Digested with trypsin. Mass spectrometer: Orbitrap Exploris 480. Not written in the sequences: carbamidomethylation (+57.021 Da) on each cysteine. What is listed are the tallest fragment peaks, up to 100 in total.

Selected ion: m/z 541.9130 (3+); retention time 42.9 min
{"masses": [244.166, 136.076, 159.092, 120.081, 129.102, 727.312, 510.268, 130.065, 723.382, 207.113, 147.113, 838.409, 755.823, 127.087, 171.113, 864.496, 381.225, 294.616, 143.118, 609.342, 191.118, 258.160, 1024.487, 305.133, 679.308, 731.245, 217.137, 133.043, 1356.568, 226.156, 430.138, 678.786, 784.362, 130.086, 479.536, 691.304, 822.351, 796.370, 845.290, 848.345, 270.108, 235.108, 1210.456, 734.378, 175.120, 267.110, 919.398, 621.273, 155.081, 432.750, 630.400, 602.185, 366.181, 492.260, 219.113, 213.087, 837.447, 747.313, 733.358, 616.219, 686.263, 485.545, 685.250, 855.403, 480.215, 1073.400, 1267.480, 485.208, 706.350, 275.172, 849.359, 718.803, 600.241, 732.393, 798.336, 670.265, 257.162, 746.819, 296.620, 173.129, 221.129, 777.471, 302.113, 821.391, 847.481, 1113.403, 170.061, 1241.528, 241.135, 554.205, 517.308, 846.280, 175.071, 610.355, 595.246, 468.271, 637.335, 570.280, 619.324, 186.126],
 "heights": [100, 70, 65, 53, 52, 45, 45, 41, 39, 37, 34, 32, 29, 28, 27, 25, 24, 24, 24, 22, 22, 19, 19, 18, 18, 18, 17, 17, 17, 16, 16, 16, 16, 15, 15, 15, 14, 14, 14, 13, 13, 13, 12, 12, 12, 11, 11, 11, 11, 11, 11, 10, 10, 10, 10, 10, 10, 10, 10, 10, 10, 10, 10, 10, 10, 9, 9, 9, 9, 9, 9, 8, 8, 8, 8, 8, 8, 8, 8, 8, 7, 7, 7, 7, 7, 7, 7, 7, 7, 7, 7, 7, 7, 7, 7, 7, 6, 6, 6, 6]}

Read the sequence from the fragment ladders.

Converting the precursor at m/z 541.9130 (3+) to neutral mass gives 1622.717 Da.

y ladder, starting at 19.018 for water plus a proton, read from the C-terminus:
y1 147.113: +128.095 = K
y2 244.166: +97.053 = P
y3 381.225: +137.059 = H
y4 510.268: +129.043 = E
y5 609.342: +99.074 = V
y6 723.382: +114.040 = N
y7 838.409: +115.027 = D
y8 1024.487: +186.078 = W
y10 1241.528: +217.041 = tentatively C(+57.02) + G, order unknown
y11 1356.568: +115.040 = a mass that would fit D
Gap from the last y ion to MH+: 267.16 = a stretch that the mass alone does not identify

From a start of one proton (1.007), the b ions read from the N-terminal end:
b2 171.113: +170.106 = tentatively A + V, or G + L/I, order unknown
b 600.241: +429.128 = a stretch that the mass alone does not identify

Between the cleavages of b 171.113 and y 1356.568, by the precursor mass: 97.05 = P

The steps fix (170.106 Da)P(115.040 Da)(217.041 Da)WDNVEHPK, where a mass stands for residues that they leave open.

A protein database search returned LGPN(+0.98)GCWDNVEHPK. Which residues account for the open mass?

170.106: LG, 170.106 by calculation
115.040: N(+0.98), 115.027 by calculation
217.041: GC(+57.02), 217.052 by calculation
Peptide mass: 1622.715 Da (calculated).

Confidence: almost certain, 99%
Peak labels:
- 129.102: y1-H2O+
- 130.086: y1-NH3+
- 133.043: imm C(cam)
- 143.118: a2+
- 147.113: y1+
- 159.092: imm W
- 171.113: b2+
- 191.118: y3++
- 226.156: y2-H2O+
- 244.166: y2+
- 270.108: int. GPN(+0.98)
- 381.225: y3+
- 430.138: int. PN(+0.98)GC
- 485.208: y12+++
- 485.545: y12+++ isotope
- 492.260: y4-H2O+
- 510.268: y4+
- 600.241: b6+
- 609.342: y5+
- 616.219: int. PN(+0.98)GCW
- 621.273: y10++
- 678.786: y11++
- 706.350: y6-NH3+
- 718.803: y12-NH3++
- 723.382: y6+
- 727.312: y12++
- 731.245: int. PN(+0.98)GCWD
- 746.819: y13-H2O++
- 747.313: y13-NH3++
- 755.823: y13++
- 838.409: y7+
- 1024.487: y8+
- 1241.528: y10+
- 1356.568: y11+